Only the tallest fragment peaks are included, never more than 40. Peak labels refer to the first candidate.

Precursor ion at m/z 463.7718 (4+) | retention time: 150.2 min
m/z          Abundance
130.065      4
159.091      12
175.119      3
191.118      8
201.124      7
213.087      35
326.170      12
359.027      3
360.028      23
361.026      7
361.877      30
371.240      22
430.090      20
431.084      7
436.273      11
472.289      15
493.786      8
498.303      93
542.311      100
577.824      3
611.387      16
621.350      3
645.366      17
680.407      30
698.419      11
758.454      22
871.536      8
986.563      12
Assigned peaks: 645.366 (y5); 758.454 (y6); 871.536 (y7); 436.273 (y7 2+); 986.563 (y8); 493.786 (y8 2+); 542.311 (y9 2+); 361.877 (y9 3+); 577.824 (y10 2+); 621.350 (y11 2+); 498.303 (b4); 611.387 (b5); 698.419 (b6); 680.407 (b6-H2O); 201.124 (int(LS)); 213.087 (int(PD)); 326.170 (int(PDI))
Proposed peptide: RLLDLSAPDIIVRNEK, 99%
Modifications: none
Chemical formula: C81H142N24O25
Theoretical neutral mass: 1851.0578 Da
Explained intensity: 77%
Bonds covered: 8 of 15
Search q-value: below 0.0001
Taxon: Pseudomonas putida

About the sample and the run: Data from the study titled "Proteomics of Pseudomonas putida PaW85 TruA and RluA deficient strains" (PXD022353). Sample: Pseudomonas putida KT2440. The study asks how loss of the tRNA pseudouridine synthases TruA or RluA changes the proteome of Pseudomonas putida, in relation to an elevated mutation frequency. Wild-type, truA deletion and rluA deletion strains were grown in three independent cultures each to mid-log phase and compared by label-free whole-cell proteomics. The sample: strain: PaW85 (KT2440 isogenic); material: whole cells; genotype: truA deletion; medium: M9 glucose + casamino acids; time: mid-log phase. enzyme=trypsin. The peptides were measured on LTQ Orbitrap XL.